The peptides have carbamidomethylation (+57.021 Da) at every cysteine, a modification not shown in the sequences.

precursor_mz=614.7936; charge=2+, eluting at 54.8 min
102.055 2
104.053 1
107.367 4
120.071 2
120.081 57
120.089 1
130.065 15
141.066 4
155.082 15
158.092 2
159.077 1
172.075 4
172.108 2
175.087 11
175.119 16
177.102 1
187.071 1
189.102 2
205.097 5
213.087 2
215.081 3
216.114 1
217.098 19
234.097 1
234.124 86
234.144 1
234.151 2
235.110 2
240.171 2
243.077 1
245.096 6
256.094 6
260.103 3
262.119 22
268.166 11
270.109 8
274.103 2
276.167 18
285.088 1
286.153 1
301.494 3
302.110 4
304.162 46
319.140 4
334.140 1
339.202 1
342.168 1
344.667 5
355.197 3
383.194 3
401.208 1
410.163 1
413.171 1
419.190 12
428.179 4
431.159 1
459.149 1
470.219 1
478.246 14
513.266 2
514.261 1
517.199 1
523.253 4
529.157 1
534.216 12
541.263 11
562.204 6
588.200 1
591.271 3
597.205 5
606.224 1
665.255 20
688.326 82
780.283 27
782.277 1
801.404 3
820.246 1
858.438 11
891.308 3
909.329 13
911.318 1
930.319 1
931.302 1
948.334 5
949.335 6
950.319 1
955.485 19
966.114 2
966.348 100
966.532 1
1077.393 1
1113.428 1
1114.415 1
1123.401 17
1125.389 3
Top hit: ASDPGLPAEDTR
Assignment confidence: 99%
Theoretical neutral mass: 1227.5731 Da
Precursor error: -0.4 ppm
Matched intensity: 28%
Backbone bonds with an ion: 8 of 11
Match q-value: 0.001
Protein match: Multifunctional protein CAD (CAD, A0A8V0Y085)
Neutral mass: 1227.573 Da
Residues whose order the peaks leave open: A1-S2, A8-D10
Peak assignments: 102.06 imm(E), 141.07 b2-H2O, 158.09 y1-NH3, 159.08 b2, 175.12 y1, 256.09 b3-H2O, 268.17 PGL internal, 270.11 DPG internal, 274.10 b3, 276.17 y2, 339.20 GLPA internal, 344.67 y6++, 383.19 DPGL internal, 401.21 y7++, 410.16 b5-H2O, 428.18 b5, 478.25 y9++, 513.27 a6, 523.25 b6-H2O, 541.26 b6, 591.27 y5, 688.33 y6, 801.40 y7, 858.44 y8, 955.49 y9

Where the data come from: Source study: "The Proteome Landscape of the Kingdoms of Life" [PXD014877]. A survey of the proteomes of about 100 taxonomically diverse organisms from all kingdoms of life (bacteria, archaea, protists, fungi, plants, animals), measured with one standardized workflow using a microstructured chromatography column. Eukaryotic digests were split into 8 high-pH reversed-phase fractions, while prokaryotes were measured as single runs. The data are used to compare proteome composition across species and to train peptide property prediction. Experimental condition: organism: Gallus gallus; fraction: high-pH fraction 7. Proteolytic enzyme: trypsin. How were the spectra acquired? On Q Exactive, using HCD.